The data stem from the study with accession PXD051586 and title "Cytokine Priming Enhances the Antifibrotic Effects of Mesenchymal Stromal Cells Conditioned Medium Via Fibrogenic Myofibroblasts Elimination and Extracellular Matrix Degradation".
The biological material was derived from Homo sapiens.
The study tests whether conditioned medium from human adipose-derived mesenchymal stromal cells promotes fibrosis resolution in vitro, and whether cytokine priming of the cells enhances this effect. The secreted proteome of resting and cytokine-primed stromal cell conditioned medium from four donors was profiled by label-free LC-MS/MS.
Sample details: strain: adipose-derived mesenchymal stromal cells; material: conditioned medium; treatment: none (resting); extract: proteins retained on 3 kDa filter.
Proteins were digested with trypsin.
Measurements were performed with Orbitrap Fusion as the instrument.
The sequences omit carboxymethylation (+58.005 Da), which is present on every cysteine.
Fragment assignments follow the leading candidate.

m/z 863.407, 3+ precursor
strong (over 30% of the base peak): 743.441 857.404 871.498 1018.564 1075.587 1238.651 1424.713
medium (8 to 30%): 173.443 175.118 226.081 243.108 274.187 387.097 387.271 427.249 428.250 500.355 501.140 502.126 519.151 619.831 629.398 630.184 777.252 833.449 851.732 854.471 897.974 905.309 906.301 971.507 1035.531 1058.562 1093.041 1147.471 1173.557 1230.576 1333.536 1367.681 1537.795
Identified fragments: nothing assigned
Top candidate: no reliable match